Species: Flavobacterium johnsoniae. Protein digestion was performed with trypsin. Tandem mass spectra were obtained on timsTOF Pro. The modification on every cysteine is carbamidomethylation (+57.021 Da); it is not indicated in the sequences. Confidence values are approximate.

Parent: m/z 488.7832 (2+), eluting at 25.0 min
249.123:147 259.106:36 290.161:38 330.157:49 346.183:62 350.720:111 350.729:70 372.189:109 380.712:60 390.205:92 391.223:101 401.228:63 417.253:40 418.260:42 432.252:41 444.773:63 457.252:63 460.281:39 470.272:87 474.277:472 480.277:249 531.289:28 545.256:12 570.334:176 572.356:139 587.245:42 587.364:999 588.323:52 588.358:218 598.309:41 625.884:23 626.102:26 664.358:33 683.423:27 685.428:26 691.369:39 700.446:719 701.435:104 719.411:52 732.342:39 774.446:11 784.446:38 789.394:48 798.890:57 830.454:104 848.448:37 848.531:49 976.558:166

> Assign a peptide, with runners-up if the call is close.
EFIIGNRK
Probability correct: 0.99
Alternative assignments: none found

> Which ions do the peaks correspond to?
417.253 y3 | 474.277 y4 | 587.364 y5 | 700.446 y6 | 350.729 y6++ | 390.205 b3 | 830.454 b7 | 457.252 y4-NH3 | 570.334 y5-NH3 | 683.423 y6-NH3 | 259.106 b2-H2O | 372.189 b3-H2O | 249.123 a2 | 480.277 prec-NH3++ | 976.558 prec

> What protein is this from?
Multifunctional fusion protein (secDF, Q5I6C2), residues 899 to 906 (shared; other genes: 1).

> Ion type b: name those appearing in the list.
b3 and b7.

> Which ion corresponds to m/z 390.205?
Ion: b3. m/z: 390.205. Corresponds to the first 3 residues (EFI), charge 1+.